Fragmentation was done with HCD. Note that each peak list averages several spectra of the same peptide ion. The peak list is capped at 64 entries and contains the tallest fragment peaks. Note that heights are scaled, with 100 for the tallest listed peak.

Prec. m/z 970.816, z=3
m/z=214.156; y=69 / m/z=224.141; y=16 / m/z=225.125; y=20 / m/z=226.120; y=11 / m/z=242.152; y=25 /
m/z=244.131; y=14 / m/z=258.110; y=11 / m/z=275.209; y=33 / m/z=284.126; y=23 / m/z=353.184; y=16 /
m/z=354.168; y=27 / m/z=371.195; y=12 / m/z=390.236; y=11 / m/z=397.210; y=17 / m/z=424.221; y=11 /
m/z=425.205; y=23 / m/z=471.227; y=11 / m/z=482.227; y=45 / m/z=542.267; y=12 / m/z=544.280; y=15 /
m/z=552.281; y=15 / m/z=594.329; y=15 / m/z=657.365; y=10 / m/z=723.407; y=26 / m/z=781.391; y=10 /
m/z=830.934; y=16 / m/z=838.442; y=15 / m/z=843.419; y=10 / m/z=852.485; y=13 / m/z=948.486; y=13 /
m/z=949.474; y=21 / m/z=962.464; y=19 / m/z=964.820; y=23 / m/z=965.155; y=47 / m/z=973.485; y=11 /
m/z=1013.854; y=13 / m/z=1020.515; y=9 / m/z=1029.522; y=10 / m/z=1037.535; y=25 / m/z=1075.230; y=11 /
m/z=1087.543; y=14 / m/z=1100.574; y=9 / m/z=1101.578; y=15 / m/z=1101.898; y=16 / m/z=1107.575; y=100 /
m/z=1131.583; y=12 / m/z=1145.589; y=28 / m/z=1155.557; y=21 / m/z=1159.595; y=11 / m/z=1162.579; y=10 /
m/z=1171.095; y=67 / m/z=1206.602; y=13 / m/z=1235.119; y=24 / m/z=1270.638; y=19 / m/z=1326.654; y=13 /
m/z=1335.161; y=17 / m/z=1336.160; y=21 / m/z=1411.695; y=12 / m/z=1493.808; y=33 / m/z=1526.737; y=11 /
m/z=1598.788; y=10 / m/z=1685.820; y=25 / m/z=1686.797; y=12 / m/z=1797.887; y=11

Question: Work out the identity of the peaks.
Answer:
a2 214.156
b2-H2O 224.141
b2-NH3 225.125
internal GAP 226.120
b2 242.152
internal DK 244.131
internal EAG 258.110
y2 275.209
internal PAD 284.126
b3-H2O 353.184
b3-NH3 354.168
b3 371.195
y3 390.236
internal PADL 397.210
b4-H2O 424.221
b4-NH3 425.205
b5-NH3 482.227
internal PADLF 544.280
b6-H2O 552.281
internal PADLFI 657.365
y6 723.407
y7 838.442
b10-H2O 948.486
b10-NH3 949.474
precursor-H2O+++ 964.820
precursor-NH3+++ 965.155
y17-H2O++ 1020.515
y17++ 1029.522
y9 1155.557
y20-NH3++ 1162.579
y20++ 1171.095
y21++ 1206.602
y22++ 1235.119
y23++ 1270.638
y24-NH3++ 1326.654
y24++ 1335.161
y11 1411.695
y12 1526.737
y15 1797.887

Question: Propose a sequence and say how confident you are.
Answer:
- QIEAGAPADLFISADQKWMDYAVDKK	0.99

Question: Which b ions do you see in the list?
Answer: b2 and b3.

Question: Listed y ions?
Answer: y2, y3, y6, y7, y9, y11, y12, y15, y17, y20, y21, y22, y23 and y24.

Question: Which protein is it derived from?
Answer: Molybdate-binding protein ModA (modA, P37329), residues 69 to 94.

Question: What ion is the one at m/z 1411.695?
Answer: m/z 1411.695 represents y11, namely the last 11 residues (QKWMDYAVDKK), charge 1+.